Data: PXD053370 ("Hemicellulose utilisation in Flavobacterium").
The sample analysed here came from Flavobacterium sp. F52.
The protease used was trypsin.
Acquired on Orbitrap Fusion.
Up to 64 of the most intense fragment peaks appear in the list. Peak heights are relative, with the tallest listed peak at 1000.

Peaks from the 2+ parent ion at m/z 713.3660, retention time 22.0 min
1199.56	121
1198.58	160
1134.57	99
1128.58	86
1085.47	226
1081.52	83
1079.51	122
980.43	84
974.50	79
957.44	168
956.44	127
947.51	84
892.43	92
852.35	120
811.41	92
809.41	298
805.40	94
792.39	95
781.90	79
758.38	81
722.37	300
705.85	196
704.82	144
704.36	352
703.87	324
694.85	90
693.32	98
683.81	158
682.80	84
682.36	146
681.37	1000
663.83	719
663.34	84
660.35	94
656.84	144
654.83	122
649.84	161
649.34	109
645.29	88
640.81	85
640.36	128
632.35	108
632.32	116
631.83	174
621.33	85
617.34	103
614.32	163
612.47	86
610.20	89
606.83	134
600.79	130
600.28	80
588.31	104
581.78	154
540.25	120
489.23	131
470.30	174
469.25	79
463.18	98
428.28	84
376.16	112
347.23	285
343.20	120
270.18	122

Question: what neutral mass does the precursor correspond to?
1424.717 Da [(m/z − 1.00728) × 2].

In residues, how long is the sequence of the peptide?
Its length is 12 residues.

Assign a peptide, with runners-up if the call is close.
VKLEM[Oxidation]SPYDLSK, probability 99%

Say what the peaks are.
{"y3": 347.23, "y6": 722.37, "y7": 809.41, "y8": 956.44, "y9": 1085.47, "y10": 1198.58, "y11^2+": 663.83, "b4": 470.30, "b5": 617.34, "b6": 704.36, "b9": 1079.51, "y7-NH3": 792.39, "y10-CH4SO": 1134.57, "y11-H2O^2+": 654.83, "b6-CH4SO": 640.36, "parent-CH4SO^2+": 681.37, "SPYD internal": 463.18}

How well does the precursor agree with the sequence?
Error -3.3 ppm vs. calculated m/z 713.3683.

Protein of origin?
Translation initiation factor IF-1 (infA, A0AAI8CJC8, Flavobacterium columnare), residues 53 to 64; the same sequence is also encoded elsewhere (other genes: 1).

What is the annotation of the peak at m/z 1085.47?
For m/z 1085.47, the assignment is y9: the last 9 residues (EMSPYDLSK), charge 1+.

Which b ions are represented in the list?
b4, b5, b6 and b9.